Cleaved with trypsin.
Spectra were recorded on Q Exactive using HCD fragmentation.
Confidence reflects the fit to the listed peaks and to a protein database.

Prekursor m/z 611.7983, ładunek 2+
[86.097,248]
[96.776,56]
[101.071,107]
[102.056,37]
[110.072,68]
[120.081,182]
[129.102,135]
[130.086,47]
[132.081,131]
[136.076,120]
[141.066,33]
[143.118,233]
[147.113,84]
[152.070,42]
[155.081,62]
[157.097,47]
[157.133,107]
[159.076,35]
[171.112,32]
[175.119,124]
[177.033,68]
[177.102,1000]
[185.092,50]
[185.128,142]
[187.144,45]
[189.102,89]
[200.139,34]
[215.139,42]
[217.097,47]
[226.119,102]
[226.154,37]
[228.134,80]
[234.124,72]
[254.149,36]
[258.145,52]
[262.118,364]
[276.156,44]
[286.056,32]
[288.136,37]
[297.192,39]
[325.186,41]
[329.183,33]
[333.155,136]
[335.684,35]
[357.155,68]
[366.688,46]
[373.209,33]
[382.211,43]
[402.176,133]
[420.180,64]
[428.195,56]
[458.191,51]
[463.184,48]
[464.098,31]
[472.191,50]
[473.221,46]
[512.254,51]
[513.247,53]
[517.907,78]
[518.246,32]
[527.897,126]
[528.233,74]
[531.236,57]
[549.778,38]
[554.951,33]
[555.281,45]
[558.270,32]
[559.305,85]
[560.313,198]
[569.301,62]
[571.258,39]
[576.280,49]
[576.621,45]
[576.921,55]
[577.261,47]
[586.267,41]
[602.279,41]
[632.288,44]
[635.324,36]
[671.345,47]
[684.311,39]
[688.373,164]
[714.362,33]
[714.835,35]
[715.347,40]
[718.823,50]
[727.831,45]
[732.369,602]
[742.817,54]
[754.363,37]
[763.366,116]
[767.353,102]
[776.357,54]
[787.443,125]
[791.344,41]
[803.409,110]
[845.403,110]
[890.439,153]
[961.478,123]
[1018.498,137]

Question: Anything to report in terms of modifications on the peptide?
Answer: Yes. What should be reported: carbamidomethylation on the N-terminus and carbamidomethylation on C10.

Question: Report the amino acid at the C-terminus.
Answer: K, that is, lysine.

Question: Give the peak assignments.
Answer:
- y1, 147.113
- y6, 635.324
- y7, 732.369
- y7++, 366.688
- y8, 803.409
- y9, 890.439
- y10, 961.478
- y11, 1018.498
- b2, 262.118
- b3, 333.155
- y1-H2O, 129.102
- y1-NH3, 130.086
- y7-H2O, 714.362
- y7-NH3, 715.347
- b4-H2O, 402.176
- b8-H2O, 684.311
- a1, 177.102
- a2, 234.124
- internal-AS-H2O, 141.066
- internal-PG, 155.081
- internal-AS, 159.076
- internal-APG, 226.119
- internal-PGGTC[Carbamidomethyl]L, 586.267
- immonium L/I, 86.097
- immonium F, 120.081

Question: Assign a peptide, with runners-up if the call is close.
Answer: [Carbamidomethyl]-FGASAPGGTC[Carbamidomethyl]LK
Estimated probability: 85%

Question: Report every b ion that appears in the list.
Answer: b2 and b3.

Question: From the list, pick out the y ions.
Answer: y1, y6, y7, y8, y9, y10 and y11.